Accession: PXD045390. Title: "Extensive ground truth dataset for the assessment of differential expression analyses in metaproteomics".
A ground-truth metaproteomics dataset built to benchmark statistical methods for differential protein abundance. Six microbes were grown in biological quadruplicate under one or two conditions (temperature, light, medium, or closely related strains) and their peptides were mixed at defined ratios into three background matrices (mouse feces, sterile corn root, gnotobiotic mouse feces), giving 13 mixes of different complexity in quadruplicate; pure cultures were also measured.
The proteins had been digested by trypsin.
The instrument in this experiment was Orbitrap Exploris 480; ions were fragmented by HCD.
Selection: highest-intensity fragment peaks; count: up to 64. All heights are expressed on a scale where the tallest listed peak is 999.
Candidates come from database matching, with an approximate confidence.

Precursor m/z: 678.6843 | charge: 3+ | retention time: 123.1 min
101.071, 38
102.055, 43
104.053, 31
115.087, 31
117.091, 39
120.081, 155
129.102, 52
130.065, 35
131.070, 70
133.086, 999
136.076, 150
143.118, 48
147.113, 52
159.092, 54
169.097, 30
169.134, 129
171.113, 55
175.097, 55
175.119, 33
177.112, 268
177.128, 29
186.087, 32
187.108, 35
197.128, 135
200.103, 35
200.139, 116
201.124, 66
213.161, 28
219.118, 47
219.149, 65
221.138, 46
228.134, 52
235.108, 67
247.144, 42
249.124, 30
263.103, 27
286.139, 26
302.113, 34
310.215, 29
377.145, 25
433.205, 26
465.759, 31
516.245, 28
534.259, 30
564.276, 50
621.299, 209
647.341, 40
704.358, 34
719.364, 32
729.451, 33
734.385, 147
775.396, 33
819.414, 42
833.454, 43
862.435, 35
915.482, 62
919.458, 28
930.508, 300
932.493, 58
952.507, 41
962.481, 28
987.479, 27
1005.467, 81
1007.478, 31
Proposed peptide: VFADTLGWDVPVIGPYER
Reliability: 0.99
Lower-ranked matches: none
Elemental formula: C96H140N22O27
Calculated mass: 2033.0258 Da
Residues whose order the peaks leave open: V1-F2, A3-D4, W8-D9, P15-E17
Peak assignments: 102.055 imm(E), 120.081 imm(F), 136.076 imm(Y), 159.092 imm(W), 175.119 y1+, 219.149 a2+, 247.144 b2+, 310.215 internal PVI, 433.205 b4+, 465.759 y8++, 516.245 b5-H2O+, 534.259 b5+, 564.276 y4+, 621.299 y5+, 647.341 b6+, 704.358 b7+, 734.385 y6+, 833.454 y7+, 930.508 y8+, 1005.467 b9+